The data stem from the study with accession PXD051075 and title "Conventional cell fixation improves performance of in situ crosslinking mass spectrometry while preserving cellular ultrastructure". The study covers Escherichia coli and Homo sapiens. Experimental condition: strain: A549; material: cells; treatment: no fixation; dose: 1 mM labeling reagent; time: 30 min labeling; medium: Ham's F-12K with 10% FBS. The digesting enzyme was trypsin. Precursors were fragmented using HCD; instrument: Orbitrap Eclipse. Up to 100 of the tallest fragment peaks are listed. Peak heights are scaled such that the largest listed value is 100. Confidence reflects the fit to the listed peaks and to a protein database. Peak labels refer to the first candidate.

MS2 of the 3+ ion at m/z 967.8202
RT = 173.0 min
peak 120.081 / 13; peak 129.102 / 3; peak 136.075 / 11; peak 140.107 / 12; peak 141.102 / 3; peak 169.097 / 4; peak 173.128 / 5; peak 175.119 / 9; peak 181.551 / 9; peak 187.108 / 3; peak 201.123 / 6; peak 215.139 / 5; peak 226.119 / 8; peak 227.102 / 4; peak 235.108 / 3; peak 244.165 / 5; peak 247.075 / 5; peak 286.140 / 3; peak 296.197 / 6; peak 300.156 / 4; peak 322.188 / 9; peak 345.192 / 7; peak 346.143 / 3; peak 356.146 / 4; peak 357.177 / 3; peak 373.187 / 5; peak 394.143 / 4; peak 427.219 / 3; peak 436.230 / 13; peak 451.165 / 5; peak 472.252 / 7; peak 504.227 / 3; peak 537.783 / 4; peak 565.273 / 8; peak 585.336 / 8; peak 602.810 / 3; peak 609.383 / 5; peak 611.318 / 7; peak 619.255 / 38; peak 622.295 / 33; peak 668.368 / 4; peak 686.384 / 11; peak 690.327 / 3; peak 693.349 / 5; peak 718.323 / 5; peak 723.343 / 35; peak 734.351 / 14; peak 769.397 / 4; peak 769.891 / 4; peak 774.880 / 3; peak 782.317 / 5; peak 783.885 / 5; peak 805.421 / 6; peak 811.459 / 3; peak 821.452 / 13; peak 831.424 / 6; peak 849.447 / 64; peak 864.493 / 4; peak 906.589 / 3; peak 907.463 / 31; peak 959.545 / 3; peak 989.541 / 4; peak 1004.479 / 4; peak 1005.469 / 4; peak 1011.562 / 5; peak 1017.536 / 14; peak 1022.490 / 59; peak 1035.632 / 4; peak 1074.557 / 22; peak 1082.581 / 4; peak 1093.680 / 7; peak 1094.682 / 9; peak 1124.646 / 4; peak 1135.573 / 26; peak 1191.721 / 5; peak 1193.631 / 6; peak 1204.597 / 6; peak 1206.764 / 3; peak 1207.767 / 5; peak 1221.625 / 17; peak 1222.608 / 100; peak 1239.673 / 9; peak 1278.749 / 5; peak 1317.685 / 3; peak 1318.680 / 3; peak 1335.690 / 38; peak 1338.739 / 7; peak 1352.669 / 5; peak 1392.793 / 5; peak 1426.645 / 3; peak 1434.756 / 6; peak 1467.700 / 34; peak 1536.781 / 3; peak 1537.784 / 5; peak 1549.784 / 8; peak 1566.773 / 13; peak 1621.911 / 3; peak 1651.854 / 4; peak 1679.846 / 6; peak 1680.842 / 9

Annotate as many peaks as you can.
y1	175.119
y2	322.188
y3	436.230
y4	565.273
y5	622.295
y6	723.343
y7	907.463
y8	1022.490
y9	1135.573
y10	1222.608
y11	1335.690
y12	1434.756
y13	1549.784
y14	1680.842
b4	472.252
b5	585.336
b6	686.384
b7	849.447
b9	1017.536
b10	1074.557
b10++	537.783
b11	1221.625
b11++	611.318
b12	1352.669
b13	1467.700
b13++	734.351
b14	1566.773
b14++	783.885
b15	1679.846
y8-H2O	1004.479
y8-NH3	1005.469
y11-H2O	1317.685
b2-NH3++	120.081
b6-H2O	668.368
b11-NH3	1204.597
b14-H2O++	774.880
a7	821.452
a9	989.541
a11	1193.631
a15	1651.854
internal-PA-CO	141.102
internal-PA	169.097
internal-IS-CO	173.128
internal-IS	201.123
internal-IT	215.139
internal-PAG	226.119
internal-MD	247.075
internal-DK[Propionyl]	300.156
internal-MDV	346.143
internal-PAGF	373.187
internal-FMD	394.143
internal-GFMD	451.165
internal-PAGFM	504.227
internal-PAGFMD	619.255
imm(Y)	136.075
y11-H2O M+1	1318.680

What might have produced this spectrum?
VRTDITYPAGFMDVISIDK[Propionyl]TGENFR
Match confidence: fairly confident, 90%
Not ruled out: -

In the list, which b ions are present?
b4, b5, b6, b7, b9, b10, b11, b12, b13, b14 and b15.

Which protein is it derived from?
Small ribosomal subunit protein eS4, X isoform (RPS4X, P62701, Homo sapiens), residues 76 to 100.

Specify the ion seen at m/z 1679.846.
That peak, m/z 1679.846, is b15: the first 15 residues (VRTDITYPAGFMDVI), charge 1+.